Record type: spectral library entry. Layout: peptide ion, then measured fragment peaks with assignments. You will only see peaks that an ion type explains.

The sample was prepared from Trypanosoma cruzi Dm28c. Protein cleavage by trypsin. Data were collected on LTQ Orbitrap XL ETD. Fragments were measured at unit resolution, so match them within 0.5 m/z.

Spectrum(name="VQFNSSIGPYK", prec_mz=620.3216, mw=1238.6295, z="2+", peaks=[(228.1,29,"b2"),(407.3,25,"y3"),(464.4,63,"y4"),(577.2,39,"y5"),(751.4,25,"y7"),(1012.5,100,"y9"),(1013.5,55,"y9+i")])
Est. probability: 0.99

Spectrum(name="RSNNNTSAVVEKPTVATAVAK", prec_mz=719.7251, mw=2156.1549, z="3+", peaks=[(493.5,9,"y10^2"),(648.1,7,"y13-H2O^2"),(659.4,11,"y7"),(669.3,8,"b6-H2O"),(692.4,14,"y14^2"),(845.4,20,"b8"),(857.5,100,"y9"),(858.5,36,"y9+i"),(921.1,9,"b18^2"),(944.4,33,"b9"),(945.4,14,"b9+i"),(1043.6,26,"b10"),(1172.6,29,"b11")])
Est. probability: 0.99

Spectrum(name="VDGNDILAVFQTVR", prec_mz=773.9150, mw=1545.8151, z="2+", peaks=[(375.2,7,"y3"),(483.1,5,"b5-H2O"),(501.2,7,"b5"),(503.3,17,"y4"),(596.3,7,"b6-H2O"),(597.3,10,"b6-NH3"),(614.4,7,"b6"),(632.4,4,"y5-H2O"),(650.3,100,"y5"),(651.3,27,"y5+i"),(709.4,6,"b7-H2O"),(710.4,7,"b7-NH3"),(727.3,8,"b7"),(749.4,42,"y6"),(750.3,12,"y6+i"),(781.3,6,"b8-NH3"),(798.3,12,"b8"),(802.4,7,"y7-H2O"),(820.4,77,"y7"),(821.4,24,"y7+i"),(879.4,6,"b9-H2O"),(880.4,12,"b9-NH3"),(897.4,11,"b9"),(898.5,7,"b9+i"),(933.5,91,"y8"),(934.5,34,"y8+i"),(1046.7,14,"y9"),(1161.6,4,"y10")])
Est. probability: 0.99